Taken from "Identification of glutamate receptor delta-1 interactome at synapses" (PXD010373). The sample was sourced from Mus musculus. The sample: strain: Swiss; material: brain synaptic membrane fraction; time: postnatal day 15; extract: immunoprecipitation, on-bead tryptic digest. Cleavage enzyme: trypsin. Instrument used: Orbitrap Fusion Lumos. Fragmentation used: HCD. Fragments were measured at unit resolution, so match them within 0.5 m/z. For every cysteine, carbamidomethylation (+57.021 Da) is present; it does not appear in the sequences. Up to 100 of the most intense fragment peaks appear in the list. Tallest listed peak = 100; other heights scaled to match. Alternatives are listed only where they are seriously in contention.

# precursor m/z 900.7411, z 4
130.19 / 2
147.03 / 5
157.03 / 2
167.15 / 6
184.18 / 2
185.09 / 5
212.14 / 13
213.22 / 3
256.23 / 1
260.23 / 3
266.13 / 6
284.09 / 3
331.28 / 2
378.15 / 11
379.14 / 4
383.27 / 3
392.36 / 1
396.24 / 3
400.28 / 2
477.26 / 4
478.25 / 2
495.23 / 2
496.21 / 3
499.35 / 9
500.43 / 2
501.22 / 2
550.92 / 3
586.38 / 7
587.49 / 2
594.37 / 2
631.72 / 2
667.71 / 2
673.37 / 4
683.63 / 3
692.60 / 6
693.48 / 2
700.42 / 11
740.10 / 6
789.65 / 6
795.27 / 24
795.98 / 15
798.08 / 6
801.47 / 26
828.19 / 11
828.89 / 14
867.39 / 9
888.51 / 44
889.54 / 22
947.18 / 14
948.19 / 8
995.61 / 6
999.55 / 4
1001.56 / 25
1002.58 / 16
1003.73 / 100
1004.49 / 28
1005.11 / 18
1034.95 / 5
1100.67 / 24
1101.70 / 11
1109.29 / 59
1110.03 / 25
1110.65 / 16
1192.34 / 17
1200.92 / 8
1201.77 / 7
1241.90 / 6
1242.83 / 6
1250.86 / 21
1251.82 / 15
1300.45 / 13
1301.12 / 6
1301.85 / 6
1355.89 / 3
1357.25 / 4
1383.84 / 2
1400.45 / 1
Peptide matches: {"SSEQKLPLQRLPSQGNELPNPSVVLSTNSPAALK": "very likely, 90%"}
Modifications: none | Precursor error: +0.9 ppm | Backbone bonds with an ion: 13 of 33 | Neutral mass: 3598.935 Da
Identified fragments:
130.19 y1-NH3
260.23 y2
331.28 y3
499.35 y5
500.43 y5 M+1
550.92 y11(2+)
586.38 y6
587.49 y6 M+1
673.37 b6
692.60 y14(2+)
700.42 y7
798.08 y16(2+)
801.47 y8
867.39 b24(3+)
888.51 y9
889.54 y9 M+1
947.18 b17(2+)
1001.56 y10
1002.58 y10 M+1
1003.73 b18(2+)
1100.67 y11
1101.70 y11 M+1
1109.29 b20(2+)
1192.34 b22-H2O(2+)
1250.86 b23(2+)
1300.45 b24(2+)
1383.84 y14